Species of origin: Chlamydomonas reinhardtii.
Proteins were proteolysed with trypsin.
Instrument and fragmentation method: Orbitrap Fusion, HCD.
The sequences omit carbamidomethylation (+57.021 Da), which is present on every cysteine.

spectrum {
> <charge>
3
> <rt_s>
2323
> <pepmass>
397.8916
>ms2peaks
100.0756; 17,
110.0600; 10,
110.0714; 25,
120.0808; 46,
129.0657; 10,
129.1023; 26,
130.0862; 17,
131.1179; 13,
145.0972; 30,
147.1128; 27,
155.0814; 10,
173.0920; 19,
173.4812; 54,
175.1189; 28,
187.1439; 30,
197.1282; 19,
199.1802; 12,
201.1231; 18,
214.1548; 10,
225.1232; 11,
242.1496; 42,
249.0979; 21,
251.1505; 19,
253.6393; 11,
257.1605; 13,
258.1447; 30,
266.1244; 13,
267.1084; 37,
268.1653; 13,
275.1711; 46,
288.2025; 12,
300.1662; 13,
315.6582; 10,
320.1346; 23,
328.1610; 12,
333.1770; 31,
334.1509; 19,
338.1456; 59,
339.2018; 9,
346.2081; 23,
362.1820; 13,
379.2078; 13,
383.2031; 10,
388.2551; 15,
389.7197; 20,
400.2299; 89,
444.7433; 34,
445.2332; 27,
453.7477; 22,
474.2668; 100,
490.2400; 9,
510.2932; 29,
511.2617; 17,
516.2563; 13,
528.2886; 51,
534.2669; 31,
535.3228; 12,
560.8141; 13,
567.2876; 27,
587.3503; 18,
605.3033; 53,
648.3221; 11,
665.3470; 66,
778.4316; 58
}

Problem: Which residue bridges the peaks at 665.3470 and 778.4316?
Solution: A residue mass of 113.0841, that of leucine or isoleucine (L/I), matches the observed gap of 113.0846.

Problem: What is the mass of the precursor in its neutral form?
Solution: (m/z − 1.00728) × 3 = 1190.653 Da.

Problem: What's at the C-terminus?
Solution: R = arginine.

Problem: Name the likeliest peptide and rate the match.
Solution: ATLQLHQPQR
Certainty: very strong
Also possible: none

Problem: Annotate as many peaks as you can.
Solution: 110.07 [Imm-H]; 145.10 [a_2]; 155.08 [b_2-H2O]; 173.09 [b_2]; 175.12 [y_1]; 268.17 [b_3-H2O]; 333.18 [y_5^2]; 379.21 [internal QLH]; 383.20 [y_3-NH3]; 389.72 [y_6^2]; 400.23 [y_3]; 445.23 [y_7-NH3^2]; 453.75 [y_7^2]; 510.29 [y_8^2]; 511.26 [y_4-NH3]; 528.29 [y_4]; 560.81 [y_9^2]; 648.32 [y_5-NH3]; 665.35 [y_5]; 778.43 [y_6]
Probably co-isolated: EHAPVALGAAGAK, 3+, precursor 397.89. Ions: 147.11 [y_1]; 267.11 [b_2]; 275.17 [y_3]; 338.15 [b_3]; 346.21 [y_4]; 474.27 [y_6]; 534.27 [b_5]; 587.35 [y_7]; 605.30 [b_6]